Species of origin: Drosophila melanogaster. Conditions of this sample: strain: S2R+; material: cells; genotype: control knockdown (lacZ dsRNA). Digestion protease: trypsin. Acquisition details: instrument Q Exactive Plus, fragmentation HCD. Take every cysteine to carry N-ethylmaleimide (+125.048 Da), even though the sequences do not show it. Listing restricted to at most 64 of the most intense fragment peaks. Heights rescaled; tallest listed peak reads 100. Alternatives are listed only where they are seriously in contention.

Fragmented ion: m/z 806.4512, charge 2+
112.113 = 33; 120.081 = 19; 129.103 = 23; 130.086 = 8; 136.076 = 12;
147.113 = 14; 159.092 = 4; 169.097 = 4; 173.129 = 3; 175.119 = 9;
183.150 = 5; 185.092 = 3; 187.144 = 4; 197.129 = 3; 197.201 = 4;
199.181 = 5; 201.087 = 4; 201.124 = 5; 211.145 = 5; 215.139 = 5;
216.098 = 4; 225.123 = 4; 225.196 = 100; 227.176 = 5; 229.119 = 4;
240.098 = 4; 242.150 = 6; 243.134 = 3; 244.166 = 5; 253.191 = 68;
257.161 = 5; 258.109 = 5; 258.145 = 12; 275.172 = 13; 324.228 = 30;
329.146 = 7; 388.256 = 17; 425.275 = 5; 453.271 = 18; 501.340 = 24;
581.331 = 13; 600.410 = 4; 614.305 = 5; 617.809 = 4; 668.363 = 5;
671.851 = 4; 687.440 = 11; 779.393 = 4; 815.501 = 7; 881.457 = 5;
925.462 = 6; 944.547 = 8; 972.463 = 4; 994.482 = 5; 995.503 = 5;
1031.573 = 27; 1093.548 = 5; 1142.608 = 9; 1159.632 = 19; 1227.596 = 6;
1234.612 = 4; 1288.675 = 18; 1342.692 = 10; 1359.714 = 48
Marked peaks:
a2	225.196
b2	253.191
y12	1359.714
a1	112.113
b3	324.228
y9	1031.573
y4	501.340
y1-H2O	129.103
y10	1159.632
b4	453.271
y11	1288.675
y3	388.256
y1	147.113
y2	275.172
b5	581.331
y2-NH3	258.145
y6	687.440
y12-NH3	1342.692
y10-NH3	1142.608
y8	944.547
y1-NH3	130.086
y7	815.501
internal AEQ	329.146
b8	925.462
internal LQ	242.150
a4	425.275
internal LL	227.176
b9-H2O	994.482
y2-H2O	257.161
internal EQ	258.109
internal LL-CO	199.181
b6	668.363
b10-H2O	1093.548
y12-NH3^2	671.851
internal EQ-H2O	240.098
y5	600.410
b7-H2O	779.393
internal AE	201.087
internal QS	216.098
Top candidate: [Delta:H(2)C(2)]-LLAEQSEQSVLLQK, probability 75%